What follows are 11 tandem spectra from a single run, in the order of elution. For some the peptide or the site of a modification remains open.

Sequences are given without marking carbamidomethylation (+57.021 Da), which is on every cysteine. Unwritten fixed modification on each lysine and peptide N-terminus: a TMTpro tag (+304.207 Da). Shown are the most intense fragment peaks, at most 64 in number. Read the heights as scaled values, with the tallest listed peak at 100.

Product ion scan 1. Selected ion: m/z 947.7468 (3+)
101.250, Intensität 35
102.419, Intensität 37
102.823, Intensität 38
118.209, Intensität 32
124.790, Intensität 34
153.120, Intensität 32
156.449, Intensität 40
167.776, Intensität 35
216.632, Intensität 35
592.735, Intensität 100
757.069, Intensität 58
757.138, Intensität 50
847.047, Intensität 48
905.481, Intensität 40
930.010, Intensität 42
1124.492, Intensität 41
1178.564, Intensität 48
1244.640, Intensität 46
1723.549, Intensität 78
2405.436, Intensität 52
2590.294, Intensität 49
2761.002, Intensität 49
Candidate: none found
Precursor neutral mass: 2840.219 Da

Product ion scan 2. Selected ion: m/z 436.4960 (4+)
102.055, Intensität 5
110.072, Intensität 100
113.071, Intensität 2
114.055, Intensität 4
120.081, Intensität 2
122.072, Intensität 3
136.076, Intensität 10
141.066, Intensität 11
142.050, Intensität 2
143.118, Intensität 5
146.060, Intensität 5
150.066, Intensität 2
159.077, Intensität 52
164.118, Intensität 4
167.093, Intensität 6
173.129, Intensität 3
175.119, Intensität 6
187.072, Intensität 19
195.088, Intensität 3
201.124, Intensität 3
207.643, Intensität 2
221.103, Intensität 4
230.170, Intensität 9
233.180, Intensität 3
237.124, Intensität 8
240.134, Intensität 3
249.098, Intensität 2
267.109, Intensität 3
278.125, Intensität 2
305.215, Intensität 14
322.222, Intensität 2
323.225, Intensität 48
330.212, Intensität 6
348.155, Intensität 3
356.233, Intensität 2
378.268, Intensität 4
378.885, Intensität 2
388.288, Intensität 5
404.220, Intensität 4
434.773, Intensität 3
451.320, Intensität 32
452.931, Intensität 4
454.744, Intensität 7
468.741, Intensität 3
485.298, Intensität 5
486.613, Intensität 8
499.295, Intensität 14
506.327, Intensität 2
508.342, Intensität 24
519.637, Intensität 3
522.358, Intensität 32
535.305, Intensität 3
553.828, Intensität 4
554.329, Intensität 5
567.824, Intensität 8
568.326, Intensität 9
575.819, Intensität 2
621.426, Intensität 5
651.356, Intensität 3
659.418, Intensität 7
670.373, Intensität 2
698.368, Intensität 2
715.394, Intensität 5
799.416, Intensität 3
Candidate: not identified
Precursor neutral mass: 1741.955 Da

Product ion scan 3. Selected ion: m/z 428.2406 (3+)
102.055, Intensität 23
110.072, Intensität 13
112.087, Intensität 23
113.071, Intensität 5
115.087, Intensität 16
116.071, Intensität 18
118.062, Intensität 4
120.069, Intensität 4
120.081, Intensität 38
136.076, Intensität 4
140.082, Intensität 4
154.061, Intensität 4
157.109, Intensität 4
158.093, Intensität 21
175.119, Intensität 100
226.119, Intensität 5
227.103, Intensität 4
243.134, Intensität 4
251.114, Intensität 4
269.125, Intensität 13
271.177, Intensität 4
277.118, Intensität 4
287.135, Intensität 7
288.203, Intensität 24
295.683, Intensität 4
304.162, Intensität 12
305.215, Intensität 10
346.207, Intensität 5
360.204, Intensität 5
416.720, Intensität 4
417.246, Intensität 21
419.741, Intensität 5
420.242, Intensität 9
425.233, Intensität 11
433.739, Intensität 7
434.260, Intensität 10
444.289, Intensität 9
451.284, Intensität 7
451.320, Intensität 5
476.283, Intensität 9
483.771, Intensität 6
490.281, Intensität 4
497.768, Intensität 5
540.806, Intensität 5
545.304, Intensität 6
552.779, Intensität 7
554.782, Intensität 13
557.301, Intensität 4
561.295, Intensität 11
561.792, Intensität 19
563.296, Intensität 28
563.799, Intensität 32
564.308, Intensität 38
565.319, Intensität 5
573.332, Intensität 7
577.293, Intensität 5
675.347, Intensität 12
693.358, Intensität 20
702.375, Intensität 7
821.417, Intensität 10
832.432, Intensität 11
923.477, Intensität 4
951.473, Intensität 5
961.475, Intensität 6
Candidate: EREFLER, 95%
Modified residues: only the fixed ones
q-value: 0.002
Precursor neutral mass: 1281.700 Da
Peaks accounted for: 102.06 is E immonium | 112.09 is R-17 immonium | 120.08 is F immonium | 157.11 is y(1)-18 | 158.09 is y(1)-17 | 175.12 is y(1) | 243.13 is internal LE | 277.12 is internal EF | 287.14 is y(2)-17 | 295.68 is b(2)^2 | 304.16 is y(2) | 305.22 is whole tag | 360.20 is b(3)^2 | 416.72 is y(6)-17^2 | 417.25 is y(3) | 425.23 is y(6)^2 | 433.74 is b(4)^2 | 434.26 is b(1) | 490.28 is b(5)^2 | 573.33 is b(2)-17 | 675.35 is y(5)-18 | 693.36 is y(5) | 702.38 is b(3)-17 | 832.43 is y(6)-17

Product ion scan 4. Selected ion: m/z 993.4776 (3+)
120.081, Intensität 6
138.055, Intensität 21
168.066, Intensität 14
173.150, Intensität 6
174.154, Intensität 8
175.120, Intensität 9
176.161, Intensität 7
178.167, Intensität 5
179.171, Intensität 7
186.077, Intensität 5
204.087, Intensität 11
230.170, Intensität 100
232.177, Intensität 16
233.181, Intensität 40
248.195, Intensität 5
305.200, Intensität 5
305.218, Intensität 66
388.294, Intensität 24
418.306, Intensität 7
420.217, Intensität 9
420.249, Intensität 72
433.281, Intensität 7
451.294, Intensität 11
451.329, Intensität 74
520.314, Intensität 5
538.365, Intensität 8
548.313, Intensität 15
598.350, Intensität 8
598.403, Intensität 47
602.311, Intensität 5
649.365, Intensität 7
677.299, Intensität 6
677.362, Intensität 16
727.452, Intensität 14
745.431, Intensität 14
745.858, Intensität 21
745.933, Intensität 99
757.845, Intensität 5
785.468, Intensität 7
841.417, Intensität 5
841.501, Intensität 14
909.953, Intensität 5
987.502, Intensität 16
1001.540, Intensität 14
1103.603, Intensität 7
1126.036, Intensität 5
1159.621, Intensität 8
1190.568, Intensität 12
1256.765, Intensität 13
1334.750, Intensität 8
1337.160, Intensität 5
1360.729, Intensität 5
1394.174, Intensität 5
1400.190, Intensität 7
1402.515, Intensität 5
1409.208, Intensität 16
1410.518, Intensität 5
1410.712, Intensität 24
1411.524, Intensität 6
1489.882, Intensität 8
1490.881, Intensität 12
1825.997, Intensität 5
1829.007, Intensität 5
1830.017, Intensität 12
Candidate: unknown
Precursor neutral mass: 2977.411 Da

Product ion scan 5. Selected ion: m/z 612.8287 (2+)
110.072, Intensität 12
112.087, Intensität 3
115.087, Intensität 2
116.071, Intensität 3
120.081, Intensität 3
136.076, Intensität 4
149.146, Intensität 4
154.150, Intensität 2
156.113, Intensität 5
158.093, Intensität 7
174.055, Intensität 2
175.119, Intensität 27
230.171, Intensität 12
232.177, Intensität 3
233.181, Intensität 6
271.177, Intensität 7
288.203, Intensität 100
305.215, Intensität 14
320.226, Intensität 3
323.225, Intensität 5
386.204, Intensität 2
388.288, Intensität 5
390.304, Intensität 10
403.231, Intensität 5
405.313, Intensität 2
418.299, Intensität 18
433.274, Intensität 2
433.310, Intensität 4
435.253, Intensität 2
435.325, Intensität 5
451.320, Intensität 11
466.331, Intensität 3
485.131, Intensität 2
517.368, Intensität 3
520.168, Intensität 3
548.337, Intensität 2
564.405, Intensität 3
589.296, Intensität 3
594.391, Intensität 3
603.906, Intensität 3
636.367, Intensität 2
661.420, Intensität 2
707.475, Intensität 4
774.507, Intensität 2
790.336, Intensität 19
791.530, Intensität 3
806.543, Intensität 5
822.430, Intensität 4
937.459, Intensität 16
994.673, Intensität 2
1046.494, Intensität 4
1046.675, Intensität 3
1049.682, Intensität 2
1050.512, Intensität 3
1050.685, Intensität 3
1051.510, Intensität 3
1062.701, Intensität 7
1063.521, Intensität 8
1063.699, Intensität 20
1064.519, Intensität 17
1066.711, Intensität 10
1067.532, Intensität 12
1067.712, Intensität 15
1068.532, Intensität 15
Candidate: not identified
Precursor neutral mass: 1223.643 Da

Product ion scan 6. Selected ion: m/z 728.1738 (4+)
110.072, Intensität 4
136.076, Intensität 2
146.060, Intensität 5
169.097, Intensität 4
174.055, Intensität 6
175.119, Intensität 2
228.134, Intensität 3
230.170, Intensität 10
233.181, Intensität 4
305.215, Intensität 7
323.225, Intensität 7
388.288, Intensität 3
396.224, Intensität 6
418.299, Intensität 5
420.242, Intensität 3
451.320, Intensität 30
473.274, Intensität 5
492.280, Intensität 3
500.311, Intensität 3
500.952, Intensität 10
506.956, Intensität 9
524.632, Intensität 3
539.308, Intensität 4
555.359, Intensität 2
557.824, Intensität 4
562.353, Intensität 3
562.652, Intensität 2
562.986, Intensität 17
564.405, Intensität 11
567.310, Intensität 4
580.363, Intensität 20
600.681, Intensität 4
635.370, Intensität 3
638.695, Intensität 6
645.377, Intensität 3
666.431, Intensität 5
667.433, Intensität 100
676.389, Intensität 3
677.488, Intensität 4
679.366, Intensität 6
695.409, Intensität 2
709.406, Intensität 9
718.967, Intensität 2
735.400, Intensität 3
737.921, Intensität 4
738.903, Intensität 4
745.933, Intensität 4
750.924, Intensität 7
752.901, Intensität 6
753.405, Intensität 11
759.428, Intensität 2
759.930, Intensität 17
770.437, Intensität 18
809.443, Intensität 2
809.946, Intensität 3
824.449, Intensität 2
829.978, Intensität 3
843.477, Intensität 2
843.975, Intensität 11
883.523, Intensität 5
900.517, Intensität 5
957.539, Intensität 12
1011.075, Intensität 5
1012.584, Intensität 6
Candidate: unidentified
Precursor neutral mass: 2908.666 Da

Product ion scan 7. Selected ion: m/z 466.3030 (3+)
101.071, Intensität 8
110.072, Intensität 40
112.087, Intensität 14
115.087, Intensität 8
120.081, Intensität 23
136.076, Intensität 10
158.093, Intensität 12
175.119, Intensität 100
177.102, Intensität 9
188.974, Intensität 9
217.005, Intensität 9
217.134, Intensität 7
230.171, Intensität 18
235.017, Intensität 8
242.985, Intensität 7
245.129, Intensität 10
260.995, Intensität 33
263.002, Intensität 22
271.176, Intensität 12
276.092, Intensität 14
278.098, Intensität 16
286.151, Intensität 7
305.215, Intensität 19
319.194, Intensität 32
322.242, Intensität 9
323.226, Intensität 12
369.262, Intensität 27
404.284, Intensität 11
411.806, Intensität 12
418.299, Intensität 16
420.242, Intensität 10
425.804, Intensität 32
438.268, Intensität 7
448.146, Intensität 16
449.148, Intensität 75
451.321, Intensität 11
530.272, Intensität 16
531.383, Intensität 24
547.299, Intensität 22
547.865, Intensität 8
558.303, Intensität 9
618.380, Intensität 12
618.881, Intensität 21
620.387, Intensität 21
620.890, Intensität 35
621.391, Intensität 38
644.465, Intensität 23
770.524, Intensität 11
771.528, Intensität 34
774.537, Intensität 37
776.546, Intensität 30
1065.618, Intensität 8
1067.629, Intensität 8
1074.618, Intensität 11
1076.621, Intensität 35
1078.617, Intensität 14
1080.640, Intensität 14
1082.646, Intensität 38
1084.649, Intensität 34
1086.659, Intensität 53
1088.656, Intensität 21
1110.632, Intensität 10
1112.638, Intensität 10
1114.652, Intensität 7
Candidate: unknown
Precursor neutral mass: 1395.887 Da

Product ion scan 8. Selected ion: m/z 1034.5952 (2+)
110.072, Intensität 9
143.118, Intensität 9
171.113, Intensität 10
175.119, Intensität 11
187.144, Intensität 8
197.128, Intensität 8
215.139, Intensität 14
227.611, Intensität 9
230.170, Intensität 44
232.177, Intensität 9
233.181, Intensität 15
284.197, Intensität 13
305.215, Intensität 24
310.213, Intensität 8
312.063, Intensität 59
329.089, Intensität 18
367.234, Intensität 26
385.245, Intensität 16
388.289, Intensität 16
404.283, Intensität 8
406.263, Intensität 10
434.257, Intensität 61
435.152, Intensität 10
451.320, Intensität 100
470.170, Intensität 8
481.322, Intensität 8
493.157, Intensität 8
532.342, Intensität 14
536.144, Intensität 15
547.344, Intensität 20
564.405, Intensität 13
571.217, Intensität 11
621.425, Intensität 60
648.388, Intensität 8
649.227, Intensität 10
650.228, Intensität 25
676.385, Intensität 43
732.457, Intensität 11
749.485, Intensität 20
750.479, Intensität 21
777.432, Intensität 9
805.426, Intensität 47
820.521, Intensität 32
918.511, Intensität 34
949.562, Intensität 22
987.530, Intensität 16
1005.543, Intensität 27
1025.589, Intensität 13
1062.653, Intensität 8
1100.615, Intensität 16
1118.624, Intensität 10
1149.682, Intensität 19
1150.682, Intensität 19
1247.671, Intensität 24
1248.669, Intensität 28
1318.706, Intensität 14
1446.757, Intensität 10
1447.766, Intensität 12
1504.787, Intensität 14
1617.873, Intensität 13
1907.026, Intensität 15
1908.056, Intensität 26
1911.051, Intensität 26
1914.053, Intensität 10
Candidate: not identified
Precursor neutral mass: 2067.176 Da

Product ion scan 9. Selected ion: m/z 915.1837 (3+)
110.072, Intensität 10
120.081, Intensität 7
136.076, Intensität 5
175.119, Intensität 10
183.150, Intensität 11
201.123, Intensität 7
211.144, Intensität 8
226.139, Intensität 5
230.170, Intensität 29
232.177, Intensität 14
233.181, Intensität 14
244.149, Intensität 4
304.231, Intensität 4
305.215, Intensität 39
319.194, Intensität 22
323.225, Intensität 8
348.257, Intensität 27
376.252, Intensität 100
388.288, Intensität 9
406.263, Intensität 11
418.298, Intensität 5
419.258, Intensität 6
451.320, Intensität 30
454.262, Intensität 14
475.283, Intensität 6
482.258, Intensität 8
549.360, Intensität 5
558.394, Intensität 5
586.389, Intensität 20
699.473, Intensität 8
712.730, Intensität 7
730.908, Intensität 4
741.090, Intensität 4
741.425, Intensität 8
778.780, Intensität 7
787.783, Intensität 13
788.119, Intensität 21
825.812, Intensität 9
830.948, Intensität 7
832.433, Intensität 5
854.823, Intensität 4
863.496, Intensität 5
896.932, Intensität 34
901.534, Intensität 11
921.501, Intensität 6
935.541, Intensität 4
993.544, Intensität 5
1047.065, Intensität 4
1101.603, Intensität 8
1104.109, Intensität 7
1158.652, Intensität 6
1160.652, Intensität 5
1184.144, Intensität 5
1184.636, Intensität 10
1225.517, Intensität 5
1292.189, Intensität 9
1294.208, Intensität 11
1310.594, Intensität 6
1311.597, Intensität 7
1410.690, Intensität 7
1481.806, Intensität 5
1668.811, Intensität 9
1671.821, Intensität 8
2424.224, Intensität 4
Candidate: unidentified
Precursor neutral mass: 2742.529 Da

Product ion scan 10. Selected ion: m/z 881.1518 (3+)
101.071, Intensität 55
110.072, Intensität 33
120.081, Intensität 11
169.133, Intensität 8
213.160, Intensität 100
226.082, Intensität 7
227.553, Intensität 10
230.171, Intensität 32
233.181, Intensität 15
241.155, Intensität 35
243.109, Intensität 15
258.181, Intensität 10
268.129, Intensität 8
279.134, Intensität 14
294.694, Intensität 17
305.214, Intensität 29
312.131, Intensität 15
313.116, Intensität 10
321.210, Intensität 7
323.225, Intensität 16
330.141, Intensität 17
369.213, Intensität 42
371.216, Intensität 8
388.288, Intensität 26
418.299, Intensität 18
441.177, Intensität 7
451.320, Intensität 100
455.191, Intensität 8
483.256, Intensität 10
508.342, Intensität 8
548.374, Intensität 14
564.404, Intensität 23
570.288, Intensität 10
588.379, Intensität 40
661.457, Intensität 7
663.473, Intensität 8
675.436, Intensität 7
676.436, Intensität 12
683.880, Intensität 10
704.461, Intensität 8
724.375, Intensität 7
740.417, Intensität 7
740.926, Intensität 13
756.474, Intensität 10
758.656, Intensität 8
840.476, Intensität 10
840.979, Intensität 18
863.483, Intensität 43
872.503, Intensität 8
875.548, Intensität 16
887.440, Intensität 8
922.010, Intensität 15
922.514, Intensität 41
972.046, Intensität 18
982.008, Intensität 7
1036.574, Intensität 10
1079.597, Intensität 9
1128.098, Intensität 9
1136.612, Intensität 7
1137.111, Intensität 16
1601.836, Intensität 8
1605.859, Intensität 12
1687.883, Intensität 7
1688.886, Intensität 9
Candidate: not identified
Precursor neutral mass: 2640.434 Da

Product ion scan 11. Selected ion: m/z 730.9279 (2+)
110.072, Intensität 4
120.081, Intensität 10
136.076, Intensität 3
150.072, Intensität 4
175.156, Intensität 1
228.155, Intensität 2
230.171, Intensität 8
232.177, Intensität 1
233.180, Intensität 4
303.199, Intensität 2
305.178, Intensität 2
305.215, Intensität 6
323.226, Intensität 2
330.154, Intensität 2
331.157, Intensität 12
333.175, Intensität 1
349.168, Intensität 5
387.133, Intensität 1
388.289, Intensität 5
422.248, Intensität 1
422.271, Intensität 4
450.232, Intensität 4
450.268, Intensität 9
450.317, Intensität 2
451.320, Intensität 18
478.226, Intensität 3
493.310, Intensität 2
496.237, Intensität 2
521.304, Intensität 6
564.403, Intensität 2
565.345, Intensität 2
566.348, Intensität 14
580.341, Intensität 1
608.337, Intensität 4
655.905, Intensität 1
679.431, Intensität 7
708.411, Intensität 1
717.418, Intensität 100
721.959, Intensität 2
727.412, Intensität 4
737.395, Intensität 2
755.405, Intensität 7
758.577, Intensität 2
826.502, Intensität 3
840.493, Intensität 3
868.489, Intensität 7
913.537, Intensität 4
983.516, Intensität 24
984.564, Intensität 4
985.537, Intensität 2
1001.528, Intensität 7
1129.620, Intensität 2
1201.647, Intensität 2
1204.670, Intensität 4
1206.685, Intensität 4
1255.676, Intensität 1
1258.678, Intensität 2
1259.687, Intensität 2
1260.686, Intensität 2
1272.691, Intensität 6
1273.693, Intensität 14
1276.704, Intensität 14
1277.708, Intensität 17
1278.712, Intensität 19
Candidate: no reliable match
Precursor neutral mass: 1459.841 Da

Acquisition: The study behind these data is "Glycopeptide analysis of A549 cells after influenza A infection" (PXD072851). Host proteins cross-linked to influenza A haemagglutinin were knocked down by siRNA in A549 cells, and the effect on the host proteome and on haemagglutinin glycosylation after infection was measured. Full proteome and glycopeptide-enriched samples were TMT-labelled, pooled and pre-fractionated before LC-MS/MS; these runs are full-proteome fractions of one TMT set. Recorded for this sample: organism: Homo sapiens; influenza A virus; strain: A549; material: cells; fraction: F14. Protease: trypsin. Fragmentation type: HCD.